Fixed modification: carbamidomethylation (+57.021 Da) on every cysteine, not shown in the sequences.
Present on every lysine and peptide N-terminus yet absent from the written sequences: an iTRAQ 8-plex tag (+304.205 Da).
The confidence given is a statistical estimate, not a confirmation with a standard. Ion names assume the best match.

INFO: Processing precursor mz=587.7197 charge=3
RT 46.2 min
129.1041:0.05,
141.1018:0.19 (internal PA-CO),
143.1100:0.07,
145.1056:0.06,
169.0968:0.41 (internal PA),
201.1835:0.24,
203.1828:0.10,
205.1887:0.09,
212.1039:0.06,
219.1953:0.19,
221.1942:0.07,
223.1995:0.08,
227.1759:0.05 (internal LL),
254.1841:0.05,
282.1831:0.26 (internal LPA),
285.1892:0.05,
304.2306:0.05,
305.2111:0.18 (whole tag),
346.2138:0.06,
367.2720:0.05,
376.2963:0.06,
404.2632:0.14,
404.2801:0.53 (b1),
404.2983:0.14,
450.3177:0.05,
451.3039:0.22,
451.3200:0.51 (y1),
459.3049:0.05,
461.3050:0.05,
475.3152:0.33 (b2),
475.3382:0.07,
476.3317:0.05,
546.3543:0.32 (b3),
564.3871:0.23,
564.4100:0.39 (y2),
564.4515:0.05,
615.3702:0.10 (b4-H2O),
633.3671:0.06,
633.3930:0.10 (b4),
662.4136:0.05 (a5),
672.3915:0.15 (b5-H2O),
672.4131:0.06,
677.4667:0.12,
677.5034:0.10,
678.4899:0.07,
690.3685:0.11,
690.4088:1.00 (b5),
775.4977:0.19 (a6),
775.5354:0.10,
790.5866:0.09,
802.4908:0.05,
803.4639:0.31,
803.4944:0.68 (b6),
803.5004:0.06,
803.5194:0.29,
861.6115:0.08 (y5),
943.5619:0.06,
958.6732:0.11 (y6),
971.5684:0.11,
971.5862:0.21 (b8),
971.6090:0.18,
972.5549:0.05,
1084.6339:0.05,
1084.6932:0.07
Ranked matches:
1. VAASGLPALLLK 99%
Modified residues: only the fixed ones
Chemical formula: C68[13C]14H145N19[15N]2O20
Theoretical neutral mass: 1760.1385 Da
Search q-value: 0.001
From protein: WDFY family member 4 (WDFY4, A0ABI7WG71)
Measured neutral mass: 1760.137 Da
Residues whose order the peaks leave open: none

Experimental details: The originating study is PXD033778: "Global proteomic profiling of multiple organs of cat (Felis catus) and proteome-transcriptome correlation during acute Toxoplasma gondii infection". Sample from Felis catus. Sample conditions: time: 7 days post-infection. The digestion used trypsin. Which instrument? TripleTOF 5600.